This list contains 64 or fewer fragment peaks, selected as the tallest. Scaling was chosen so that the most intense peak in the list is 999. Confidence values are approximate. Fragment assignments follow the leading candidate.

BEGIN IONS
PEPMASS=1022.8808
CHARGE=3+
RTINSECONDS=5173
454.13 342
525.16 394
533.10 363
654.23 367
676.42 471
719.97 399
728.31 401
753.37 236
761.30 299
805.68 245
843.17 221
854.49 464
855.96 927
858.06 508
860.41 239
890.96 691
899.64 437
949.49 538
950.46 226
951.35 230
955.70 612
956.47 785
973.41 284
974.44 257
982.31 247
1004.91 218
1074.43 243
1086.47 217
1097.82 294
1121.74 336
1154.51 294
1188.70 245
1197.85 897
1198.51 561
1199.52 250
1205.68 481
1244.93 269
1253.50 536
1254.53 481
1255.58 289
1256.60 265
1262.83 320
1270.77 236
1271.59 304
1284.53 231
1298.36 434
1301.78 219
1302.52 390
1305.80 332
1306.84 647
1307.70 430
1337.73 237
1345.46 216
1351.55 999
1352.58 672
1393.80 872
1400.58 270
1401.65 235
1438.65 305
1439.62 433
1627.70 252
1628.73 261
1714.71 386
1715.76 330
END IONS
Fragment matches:
454.13,y4
525.16,y5
654.23,y6
753.37,y7
854.49,y8
1254.53,y12
1351.55,y13
676.42,y13(2+)
1438.65,y14
719.97,y14(2+)
956.47,y19(2+)
728.31,b7
843.17,b8
1154.51,b11
1253.50,b12
1627.70,b16
1714.71,b17
858.06,b17(2+)
1271.59,b25(2+)
1306.84,b26(2+)
1255.58,y12 M+1
1352.58,y13 M+1
1628.73,b16 M+1
1715.76,b17 M+1
Proposed sequence: YTLPPGVDPTLVSSSLSPEGTLTVEAPLPK selected as M+1
How sure: high, 90%
Modifications: none | Molecular formula: C139H225N31O46 | Intensity explained: 41% | Backbone bonds with an ion: 12 of 29

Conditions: The protease here was trypsin. Peptides were fragmented with CID. The fragment scans are low resolution (about ±0.5 m/z).